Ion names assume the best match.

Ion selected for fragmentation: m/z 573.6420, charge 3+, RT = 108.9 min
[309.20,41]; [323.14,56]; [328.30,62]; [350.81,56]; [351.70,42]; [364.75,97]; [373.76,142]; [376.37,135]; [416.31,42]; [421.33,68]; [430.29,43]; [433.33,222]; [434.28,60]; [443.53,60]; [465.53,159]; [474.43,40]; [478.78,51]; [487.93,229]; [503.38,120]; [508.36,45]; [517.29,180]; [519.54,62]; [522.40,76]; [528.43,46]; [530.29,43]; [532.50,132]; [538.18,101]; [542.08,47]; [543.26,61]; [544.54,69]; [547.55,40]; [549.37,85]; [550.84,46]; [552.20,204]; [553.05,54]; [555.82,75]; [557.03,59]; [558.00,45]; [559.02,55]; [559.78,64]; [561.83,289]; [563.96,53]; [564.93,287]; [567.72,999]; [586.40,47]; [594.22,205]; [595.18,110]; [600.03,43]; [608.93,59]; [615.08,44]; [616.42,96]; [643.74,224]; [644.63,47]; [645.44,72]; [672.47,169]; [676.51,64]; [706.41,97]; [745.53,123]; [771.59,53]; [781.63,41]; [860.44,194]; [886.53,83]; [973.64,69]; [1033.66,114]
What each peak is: 503.38 -> y4; 616.42 -> y5; 745.53 -> y6; 860.44 -> y7; 973.64 -> y8; 538.18 -> y9++; 508.36 -> b2; 645.44 -> b3; 552.20 -> b7++; 608.93 -> b8++; 567.72 -> precursor-H2O+++
Peptide: [TMT6plex]-MFHTLDELQTVR (secure, 99%)
Precursor error: +1.0 ppm
Cleavages seen: 7 of 11
Protein: Leucine-rich repeat-containing protein 46 (LRRC46, Q96FV0)
Protein positions: 39-50
Residues whose order the peaks leave open: M1-F2, Q9-R12

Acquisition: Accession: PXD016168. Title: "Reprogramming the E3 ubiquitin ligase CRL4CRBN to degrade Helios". The sample comes from Homo sapiens. Conditions of this sample: run type: fraction series; strain: Jurkat; material: cells; health: T-cell acute lymphoblastic leukemia cell line; time: 4 hours; tmt channels: vehicle (DMSO) x3, ALV1 1 µM, ALV2 1 µM; fraction: 17. Peptides were generated by digestion with trypsin. MS/MS on Orbitrap Fusion Lumos, fragmentation by CID. Fragments were measured at unit resolution, so match them within 0.5 m/z.